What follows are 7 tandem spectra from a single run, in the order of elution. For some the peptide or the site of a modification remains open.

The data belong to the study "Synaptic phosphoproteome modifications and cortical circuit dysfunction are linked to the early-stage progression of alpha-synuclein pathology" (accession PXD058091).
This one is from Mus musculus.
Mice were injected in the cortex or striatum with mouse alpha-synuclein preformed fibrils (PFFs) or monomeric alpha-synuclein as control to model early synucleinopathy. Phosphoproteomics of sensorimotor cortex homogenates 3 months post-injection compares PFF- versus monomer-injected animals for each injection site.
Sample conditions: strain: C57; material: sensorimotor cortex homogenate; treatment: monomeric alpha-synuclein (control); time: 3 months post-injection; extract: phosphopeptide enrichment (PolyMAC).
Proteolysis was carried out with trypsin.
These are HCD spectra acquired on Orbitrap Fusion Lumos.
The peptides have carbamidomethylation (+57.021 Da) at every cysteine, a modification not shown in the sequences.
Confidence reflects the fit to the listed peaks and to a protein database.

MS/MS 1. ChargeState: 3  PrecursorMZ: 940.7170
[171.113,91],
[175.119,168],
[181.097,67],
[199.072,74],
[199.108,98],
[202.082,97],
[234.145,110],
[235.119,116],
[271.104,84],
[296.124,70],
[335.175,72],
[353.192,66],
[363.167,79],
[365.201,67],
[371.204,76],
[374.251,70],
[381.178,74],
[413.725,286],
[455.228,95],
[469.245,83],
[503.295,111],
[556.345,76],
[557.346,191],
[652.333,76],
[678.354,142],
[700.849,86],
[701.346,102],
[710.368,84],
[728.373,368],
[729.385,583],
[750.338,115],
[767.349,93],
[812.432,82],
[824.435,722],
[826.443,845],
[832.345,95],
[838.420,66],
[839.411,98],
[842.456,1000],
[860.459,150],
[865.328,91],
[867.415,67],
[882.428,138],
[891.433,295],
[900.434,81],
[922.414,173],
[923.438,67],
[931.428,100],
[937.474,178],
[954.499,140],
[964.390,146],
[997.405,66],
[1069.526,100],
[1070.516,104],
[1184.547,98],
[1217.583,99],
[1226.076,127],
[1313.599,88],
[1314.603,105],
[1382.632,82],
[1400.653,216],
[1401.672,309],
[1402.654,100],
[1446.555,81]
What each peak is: y6 (728.37), y2 (234.15), y7-H2O (839.41), y6-H2O (710.37), b14-NH3 (1446.56), y3 (371.20), b2-H2O (199.07), y3-H2O (353.19)
Leading candidate: DTDSTGSPDRDGMQPS(+79.97)PHEPPYHSK picked at isotope +2
Est. probability: 0.25
Could also be: DTDSTGSPDRDGMQ(+0.98)PS(+79.97)PHEPPYHSK picked at isotope +1, 0.15; DT(+79.97)DSTGSPDRDGMQPSPHEPPYHSK picked at isotope +2, 0.05
Measured neutral mass: 2819.129 Da (M+2 peak)

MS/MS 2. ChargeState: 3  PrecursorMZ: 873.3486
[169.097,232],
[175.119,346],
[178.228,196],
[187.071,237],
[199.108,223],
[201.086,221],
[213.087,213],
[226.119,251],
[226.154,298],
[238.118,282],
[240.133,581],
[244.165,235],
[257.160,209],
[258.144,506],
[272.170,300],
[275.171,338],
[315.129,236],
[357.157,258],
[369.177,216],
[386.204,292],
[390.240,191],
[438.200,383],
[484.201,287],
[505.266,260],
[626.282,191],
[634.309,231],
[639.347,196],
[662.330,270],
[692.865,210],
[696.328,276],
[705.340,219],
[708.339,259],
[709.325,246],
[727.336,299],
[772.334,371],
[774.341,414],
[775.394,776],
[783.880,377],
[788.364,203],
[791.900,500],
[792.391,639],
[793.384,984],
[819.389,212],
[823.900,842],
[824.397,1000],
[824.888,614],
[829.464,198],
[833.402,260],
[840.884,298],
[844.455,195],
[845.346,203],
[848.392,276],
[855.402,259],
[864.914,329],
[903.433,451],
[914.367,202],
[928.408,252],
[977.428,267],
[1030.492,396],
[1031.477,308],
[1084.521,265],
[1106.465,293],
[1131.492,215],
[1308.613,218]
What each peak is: y1 (175.12), y9 (1106.47), y7 (848.39), y5 (662.33), y8 (977.43), b10 (928.41)
Leading candidate: GAATEPSQEGST(+79.97)EGEEEDATEAWR picked at isotope +1
Est. probability: 0.25
Could also be: GAATEPS(+79.97)QEGSTEGEEEDATEAWR picked at isotope +1, 0.15; GAATEPSQEGS(+79.97)TEGEEEDATEAWR picked at isotope +1, 0.15; GAAT(+79.97)EPSQEGSTEGEEEDATEAWR picked at isotope +1, 0.15
Localization is not certain.
Measured neutral mass: 2617.024 Da (M+1 peak)

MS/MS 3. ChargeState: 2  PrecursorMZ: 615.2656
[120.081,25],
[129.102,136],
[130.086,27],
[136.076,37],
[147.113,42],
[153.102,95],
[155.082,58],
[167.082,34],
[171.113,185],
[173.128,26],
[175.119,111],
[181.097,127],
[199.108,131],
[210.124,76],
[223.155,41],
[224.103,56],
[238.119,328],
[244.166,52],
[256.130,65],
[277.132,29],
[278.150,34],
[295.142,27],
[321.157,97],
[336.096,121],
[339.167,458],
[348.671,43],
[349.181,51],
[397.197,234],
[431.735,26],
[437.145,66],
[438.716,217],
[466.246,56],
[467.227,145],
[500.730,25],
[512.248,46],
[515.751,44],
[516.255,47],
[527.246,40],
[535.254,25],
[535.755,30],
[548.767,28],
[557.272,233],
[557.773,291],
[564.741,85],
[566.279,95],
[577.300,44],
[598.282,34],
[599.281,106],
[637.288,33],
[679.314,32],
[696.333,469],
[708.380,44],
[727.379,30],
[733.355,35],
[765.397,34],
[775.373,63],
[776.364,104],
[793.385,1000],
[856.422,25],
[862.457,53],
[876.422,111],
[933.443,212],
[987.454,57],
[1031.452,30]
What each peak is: y7 (793.39), y6 (696.33), b4-H3PO4 (339.17), b3-H2O (238.12), y7^2 (397.20), y8-H3PO4^2 (438.72), y9-H3PO4 (933.44), a2 (171.11), y9-H3PO4^2 (467.23), b2 (199.11), b2-H2O (181.10), int. PGT(+79.97) (336.10), y8-H3PO4 (876.42), y1 (175.12), y5 (599.28), y7-NH3 (776.36), prec-H3PO4^2 (566.28), y10^2 (564.74), b4 (437.15), b3 (256.13), y7-H2O (775.37), int. PG (155.08), y3 (349.18), y10-H3PO4^2 isotope (516.26), y4 (512.25), y10-H3PO4^2 (515.75), y6^2 (348.67), immonium Y (136.08)
Leading candidate: TPGT(+79.97)PPSYSSR
Est. probability: 0.99
Calculated monoisotopic mass: 1228.5125 Da | Measured neutral mass: 1228.517 Da | Specificity: one end was not made by the enzyme

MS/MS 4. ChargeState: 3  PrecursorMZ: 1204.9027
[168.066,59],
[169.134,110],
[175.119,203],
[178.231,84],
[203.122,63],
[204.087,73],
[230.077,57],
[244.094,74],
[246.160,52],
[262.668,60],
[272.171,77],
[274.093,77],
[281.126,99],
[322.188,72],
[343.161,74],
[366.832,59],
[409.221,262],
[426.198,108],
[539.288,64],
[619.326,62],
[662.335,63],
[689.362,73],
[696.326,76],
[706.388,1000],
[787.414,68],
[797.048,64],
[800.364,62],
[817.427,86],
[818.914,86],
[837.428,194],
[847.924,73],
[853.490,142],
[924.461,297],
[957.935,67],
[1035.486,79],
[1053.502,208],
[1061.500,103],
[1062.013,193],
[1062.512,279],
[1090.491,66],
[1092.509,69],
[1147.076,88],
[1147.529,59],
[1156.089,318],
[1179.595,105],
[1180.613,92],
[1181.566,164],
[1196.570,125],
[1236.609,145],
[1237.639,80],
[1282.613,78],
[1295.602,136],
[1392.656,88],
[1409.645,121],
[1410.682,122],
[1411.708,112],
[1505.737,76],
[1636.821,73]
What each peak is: y1 (175.12), y12 (1236.61), y7 (853.49), y14 (1410.68), y11 (1179.60), y23^2 (1061.50), y14-H2O (1392.66), a2 (203.12), y13^2 (662.34), y25^2 (1147.53)
Leading candidate: VMLPNS(+79.97)PEALGQATPGTSSGPGASSGPGGDHSELIVR picked at isotope +2
Est. probability: 0.35
Could also be: VMLPNSPEALGQAT(+79.97)PGTSSGPGASSGPGGDHSELIVR picked at isotope +2, 0.15; VMLPN(+0.98)SPEALGQAT(+79.97)PGTSSGPGASSGPGGDHSELIVR picked at isotope +1, 0.05
Measured neutral mass: 3611.686 Da (M+2 peak)

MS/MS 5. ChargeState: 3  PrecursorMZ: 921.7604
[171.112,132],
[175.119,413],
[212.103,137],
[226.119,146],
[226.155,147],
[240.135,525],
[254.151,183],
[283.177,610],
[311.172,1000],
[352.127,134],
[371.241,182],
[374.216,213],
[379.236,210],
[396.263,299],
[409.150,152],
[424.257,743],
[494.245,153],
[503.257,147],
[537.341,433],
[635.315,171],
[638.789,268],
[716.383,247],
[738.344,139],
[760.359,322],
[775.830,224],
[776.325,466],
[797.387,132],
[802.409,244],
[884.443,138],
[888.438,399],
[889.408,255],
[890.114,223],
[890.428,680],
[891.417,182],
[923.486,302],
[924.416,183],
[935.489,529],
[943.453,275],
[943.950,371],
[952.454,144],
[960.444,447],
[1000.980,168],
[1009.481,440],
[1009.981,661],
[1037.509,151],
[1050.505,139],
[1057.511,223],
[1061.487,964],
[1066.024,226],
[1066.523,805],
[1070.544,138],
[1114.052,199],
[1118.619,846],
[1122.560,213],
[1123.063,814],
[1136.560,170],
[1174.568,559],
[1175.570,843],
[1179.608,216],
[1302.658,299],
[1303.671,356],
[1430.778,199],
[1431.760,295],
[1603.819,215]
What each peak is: b12-H3PO4 (1061.49), y22-H3PO4^2 (1175.57), b3-H2O (240.14), y1 (175.12), y16^2 (923.49), y14^2 (802.41), y14 (1603.82), y5-NH3 (635.32), y18^2 (1050.51)
Leading candidate: VTGGSSSSSS(+79.97)ELSTPEKPPSQRFSSR picked at isotope +1
Est. probability: 0.15
Could also be: VTGGSSSSS(+79.97)SELSTPEKPPSQRFSSR picked at isotope +1, 0.15; VTGGSS(+79.97)SSSSELSTPEKPPSQRFSSR picked at isotope +1, 0.10; VTGGSSS(+79.97)SSSELSTPEKPPSQRFSSR picked at isotope +1, 0.05
Localization is not certain.
Measured neutral mass: 2762.259 Da (M+1 peak)

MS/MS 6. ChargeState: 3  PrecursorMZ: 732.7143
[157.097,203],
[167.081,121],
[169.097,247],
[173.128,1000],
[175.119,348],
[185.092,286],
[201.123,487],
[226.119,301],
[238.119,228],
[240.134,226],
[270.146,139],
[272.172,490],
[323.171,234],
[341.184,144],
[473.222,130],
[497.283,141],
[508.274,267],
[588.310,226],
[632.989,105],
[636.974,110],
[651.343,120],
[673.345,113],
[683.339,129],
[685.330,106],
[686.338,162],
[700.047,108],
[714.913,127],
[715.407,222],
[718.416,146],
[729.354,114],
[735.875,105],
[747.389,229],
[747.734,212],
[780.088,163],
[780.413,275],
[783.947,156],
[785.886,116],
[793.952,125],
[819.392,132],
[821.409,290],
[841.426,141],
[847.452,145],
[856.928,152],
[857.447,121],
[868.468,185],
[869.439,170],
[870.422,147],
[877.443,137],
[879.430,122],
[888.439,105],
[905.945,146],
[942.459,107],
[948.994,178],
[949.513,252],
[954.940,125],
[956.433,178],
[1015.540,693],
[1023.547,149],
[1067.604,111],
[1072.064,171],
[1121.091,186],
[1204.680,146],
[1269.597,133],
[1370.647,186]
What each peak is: a2 (173.13), y9 (1015.54), b2 (201.12), y9^2 (508.27), y6 (718.42), y7 (847.45), b8-H3PO4 (841.43), b3-H2O (270.15)
Leading candidate: SLSELES(+79.97)LKLPAESNEKIK picked at isotope +1
Est. probability: 0.40
Could also be: SLS(+79.97)ELESLKLPAESNEKIK picked at isotope +1, 0.35
Localization is not certain.
Measured neutral mass: 2195.121 Da (M+1 peak)

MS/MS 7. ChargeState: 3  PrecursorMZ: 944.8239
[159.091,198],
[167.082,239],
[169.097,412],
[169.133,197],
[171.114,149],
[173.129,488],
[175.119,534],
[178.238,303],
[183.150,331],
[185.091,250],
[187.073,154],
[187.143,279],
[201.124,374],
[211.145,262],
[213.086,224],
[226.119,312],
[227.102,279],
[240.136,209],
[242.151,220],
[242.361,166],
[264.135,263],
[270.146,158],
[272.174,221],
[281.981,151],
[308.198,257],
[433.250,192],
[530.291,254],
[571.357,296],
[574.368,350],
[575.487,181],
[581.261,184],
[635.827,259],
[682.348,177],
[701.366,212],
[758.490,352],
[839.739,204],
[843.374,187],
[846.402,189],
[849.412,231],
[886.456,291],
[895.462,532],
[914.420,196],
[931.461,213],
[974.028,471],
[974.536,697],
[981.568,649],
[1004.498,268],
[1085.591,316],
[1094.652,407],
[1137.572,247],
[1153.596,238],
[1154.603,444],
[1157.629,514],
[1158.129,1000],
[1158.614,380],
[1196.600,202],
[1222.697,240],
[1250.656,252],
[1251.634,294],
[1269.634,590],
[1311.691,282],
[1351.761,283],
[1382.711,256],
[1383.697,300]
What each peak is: b9 (981.57), y12-H3PO4 (1269.63), y1 (175.12), a2 (173.13), b10 (1094.65), b2 (201.12), y7 (758.49), y5 (574.37), y10 (1085.59), b5 (571.36), b12 (1351.76), int. AIG (242.15)
Leading candidate: SLTIRPALELQELDS(+79.97)PDDAIGTIKR picked at isotope +1
Est. probability: 0.99
Calculated monoisotopic mass: 2830.4478 Da | Measured neutral mass: 2831.450 Da (M+1 peak)